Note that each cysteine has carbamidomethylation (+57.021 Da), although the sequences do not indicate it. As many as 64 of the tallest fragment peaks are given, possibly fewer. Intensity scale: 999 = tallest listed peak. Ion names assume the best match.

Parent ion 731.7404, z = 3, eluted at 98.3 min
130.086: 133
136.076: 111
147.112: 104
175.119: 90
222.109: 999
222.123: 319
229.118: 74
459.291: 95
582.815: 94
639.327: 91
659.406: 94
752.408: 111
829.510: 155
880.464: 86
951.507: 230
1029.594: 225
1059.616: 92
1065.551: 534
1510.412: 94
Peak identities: 147.112: y(1) | 459.291: y(4) | 659.406: y(6) | 829.510: y(8) | 1029.594: y(10) | 639.327: b(6) | 752.408: b(7) | 880.464: b(9) | 951.507: b(10) | 1065.551: b(12) | 582.815: b(13)^2 | 130.086: y(1)-17 | 229.118: internal VE
First choice: SMIGHLLGAAGGVEAVATVQAIK (confidence 90%)
Chemical formula: C96H165N27O29S
Calculated monoisotopic mass: 2192.1987 Da
Error: +0.3 ppm
Share of listed intensity explained: 54%
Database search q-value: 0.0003
Protein match: 3-oxoacyl-[acyl-carrier-protein] synthase (KK1_004091, A0A151SST6)
Organism: Cajanus cajan
Stretches of unproven order: S1-L6, G8-A9, E14-A15, V16-A17, T18-V19, Q20-I22

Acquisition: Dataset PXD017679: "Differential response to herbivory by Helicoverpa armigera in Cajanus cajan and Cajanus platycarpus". This one is from Cajanus cajan. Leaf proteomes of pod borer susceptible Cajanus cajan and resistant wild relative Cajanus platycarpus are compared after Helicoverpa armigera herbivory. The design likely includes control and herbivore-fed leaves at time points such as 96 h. Leaf protein extraction, FASP digestion with trypsin, C18 stage-tip cleanup, LC-MS/MS on Q Exactive HF. Recorded for this sample: material: leaf. The digest was prepared with trypsin. Spectra were acquired on Q Exactive HF.